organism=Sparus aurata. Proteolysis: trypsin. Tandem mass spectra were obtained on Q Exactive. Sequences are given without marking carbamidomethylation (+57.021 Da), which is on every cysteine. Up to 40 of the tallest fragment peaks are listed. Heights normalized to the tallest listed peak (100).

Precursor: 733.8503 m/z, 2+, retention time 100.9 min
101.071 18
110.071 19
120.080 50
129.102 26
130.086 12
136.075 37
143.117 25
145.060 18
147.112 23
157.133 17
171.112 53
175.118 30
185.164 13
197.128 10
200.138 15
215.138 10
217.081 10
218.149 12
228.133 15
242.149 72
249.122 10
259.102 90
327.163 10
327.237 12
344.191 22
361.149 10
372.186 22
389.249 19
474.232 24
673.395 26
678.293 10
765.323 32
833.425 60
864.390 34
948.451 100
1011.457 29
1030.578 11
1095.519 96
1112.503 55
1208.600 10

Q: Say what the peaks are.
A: y1+ +R (175.118) | y3+ +TI (389.249) | y6+ +GNL (673.395) | y7+ +C (833.425) | y8+ +D (948.451) | y9+ +F (1095.519) | y10+ +L (1208.600) | b2+ +SG (145.060) | b3+ +N (259.102) | b4+ +L (372.186) | a4+ (344.191) | int. LT-H2O (197.128) | int. NL-CO (200.138) | int. LT (215.138) | int. NL (228.133) | F immonium (120.080)

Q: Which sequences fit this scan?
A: SGNLFDCGNLTIR
Estimated confidence: high, 90%
Another precursor seems to contribute: GLAITFVSDETDAK [z=2] - y1+ (147.112) | b2+ (171.112) | y2+ (218.149) | b3+ (242.149) | y6+ (678.293) | y7+ (765.323) | y8+ (864.390) | y9+ (1011.457) | y10+ (1112.503)